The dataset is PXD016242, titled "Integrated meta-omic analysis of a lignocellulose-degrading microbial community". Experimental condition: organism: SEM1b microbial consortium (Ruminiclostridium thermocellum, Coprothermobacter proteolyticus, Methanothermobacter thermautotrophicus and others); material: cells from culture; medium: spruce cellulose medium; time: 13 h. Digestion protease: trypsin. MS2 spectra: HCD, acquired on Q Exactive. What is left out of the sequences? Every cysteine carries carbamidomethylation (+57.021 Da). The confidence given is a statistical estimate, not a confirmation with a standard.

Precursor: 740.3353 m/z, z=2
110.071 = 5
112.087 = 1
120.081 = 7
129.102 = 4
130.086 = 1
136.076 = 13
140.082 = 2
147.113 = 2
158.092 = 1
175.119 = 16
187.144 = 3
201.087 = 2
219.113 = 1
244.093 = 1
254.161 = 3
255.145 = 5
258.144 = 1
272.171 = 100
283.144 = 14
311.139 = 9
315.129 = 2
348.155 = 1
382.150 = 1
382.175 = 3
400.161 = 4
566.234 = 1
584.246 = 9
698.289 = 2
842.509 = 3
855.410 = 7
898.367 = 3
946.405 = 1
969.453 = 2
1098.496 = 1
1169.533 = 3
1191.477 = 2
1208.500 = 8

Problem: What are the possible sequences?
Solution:
* YFAENPSHFDPR: 0.99

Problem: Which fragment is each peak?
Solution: H immonium at 110.071 | R-NH3 immonium at 112.087 | F immonium at 120.081 | Y immonium at 136.076 | y1-NH3 at 158.092 | y1 at 175.119 | internal AE at 201.087 | internal FA at 219.113 | internal EN at 244.093 | y2-H2O at 254.161 | y2-NH3 at 255.145 | y2 at 272.171 | a2 at 283.144 | b2 at 311.139 | internal AEN at 315.129 | internal FAE at 348.155 | b3 at 382.175 | internal HFD at 400.161 | internal PSHFD at 584.246 | y7 at 855.410 | b8 at 946.405 | y8 at 969.453 | y9 at 1098.496 | y10 at 1169.533 | b10-NH3 at 1191.477 | b10 at 1208.500

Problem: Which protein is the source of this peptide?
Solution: Fructose-bisphosphate aldolase (Cthe_0349, A3DCA8, Acetivibrio thermocellus), residues 270 to 281.

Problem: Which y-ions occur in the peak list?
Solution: y1, y2, y7, y8, y9 and y10.